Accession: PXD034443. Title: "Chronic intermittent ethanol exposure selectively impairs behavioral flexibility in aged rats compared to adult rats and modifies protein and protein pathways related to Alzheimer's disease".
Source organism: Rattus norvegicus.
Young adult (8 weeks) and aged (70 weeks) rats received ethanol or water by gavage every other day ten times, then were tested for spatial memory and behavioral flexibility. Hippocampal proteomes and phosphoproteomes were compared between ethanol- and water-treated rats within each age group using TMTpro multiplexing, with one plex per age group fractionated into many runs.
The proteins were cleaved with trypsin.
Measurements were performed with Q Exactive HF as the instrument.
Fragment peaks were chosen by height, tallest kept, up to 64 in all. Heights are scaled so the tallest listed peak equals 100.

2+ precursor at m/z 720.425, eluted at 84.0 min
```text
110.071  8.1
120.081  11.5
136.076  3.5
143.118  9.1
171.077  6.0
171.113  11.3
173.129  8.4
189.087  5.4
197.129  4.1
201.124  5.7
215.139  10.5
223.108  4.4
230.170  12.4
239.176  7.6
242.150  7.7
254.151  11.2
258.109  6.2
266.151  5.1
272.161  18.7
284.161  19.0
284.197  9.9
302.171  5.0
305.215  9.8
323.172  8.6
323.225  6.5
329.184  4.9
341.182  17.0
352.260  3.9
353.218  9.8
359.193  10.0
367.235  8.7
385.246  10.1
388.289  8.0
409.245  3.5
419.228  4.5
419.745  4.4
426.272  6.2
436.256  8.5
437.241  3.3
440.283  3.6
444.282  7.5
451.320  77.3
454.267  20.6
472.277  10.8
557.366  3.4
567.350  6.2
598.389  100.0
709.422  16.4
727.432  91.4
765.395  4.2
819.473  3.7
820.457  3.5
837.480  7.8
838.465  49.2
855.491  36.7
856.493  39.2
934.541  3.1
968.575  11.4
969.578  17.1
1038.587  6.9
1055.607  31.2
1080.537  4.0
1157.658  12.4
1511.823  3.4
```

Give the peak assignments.
Imm-F 120.081, a2 143.118, internal TS-H2O 171.077, b2 171.113, internal SL-CO 173.129, internal TS 189.087, internal IT-H2O 197.129, internal SL 201.124, internal IT 215.139, internal LQ 242.150, internal GIT-H2O 254.151, internal QE 258.109, internal GIT 272.161, internal ITS-H2O 284.161, b3 284.197, internal ITS 302.171, tag ion 305.215, internal SLQ 329.184, internal GITS 359.193, b4-H2O 367.235, b4 385.246, a5 444.282, y1 451.320, b5-H2O 454.267, b5 472.277, b6-H2O 567.350, y2 598.389, y3-H2O 709.422, y3 727.432, y4-H2O 837.480, y4-NH3 838.465, y4 855.491, y4 13C 856.493, y5 968.575, y6-NH3 1038.587, y6 1055.607

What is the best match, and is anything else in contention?
1) LGITSLQEFK[+304.2071] - very high, 99%

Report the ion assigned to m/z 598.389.
What appears at m/z 598.389 is y2, namely the last 2 residues (FK), charge 1+.

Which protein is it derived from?
Tumor protein D52 (Tpd52, A0ABK0LBP7), residues 209 to 218.

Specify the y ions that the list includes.
y1, y2, y3, y4, y5 and y6.